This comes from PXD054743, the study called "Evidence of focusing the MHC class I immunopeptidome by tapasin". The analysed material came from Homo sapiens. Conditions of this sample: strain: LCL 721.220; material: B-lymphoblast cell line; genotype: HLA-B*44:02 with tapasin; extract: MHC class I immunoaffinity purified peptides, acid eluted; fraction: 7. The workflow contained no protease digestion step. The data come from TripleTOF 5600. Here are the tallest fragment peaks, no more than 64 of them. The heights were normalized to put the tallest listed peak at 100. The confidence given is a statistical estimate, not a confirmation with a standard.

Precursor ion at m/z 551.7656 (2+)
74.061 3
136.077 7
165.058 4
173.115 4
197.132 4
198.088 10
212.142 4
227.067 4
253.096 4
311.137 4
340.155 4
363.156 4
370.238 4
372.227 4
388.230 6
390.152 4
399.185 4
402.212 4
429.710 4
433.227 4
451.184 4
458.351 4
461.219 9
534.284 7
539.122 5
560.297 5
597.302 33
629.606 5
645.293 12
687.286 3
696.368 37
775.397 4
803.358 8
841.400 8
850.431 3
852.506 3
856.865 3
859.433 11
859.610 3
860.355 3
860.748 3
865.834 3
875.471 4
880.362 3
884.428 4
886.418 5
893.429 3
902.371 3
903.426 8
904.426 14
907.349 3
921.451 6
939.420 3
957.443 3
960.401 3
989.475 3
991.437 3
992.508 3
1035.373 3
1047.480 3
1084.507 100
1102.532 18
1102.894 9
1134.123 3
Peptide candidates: {"QDYVRTGTY": "firm"}
Modifications: none
Elemental formula: C48H71N13O17
Monoisotopic mass: 1101.5091 Da
Precursor mass error: +6.9 ppm
Matched intensity: 34%
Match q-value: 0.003
Protein: Histone-arginine methyltransferase CARM1 (CARM1, Q86X55)
Protein's organism: Homo sapiens
Precursor neutral mass: 1101.517 Da
Order taken from the database: Q1-D2, R5-T6, G7-T8
Labelled peaks: Imm-T (74.061) | Imm-Y (136.077) | b2-NH3 (227.067) | y3 (340.155) | b8^2 (461.219) | y5 (597.302) | b5-NH3 (645.293) | y6 (696.368) | b7-NH3 (803.358) | y7 (859.433) | b8-H2O (903.426) | b8-NH3 (904.426) | b8 (921.451) | y8-NH3 (957.443)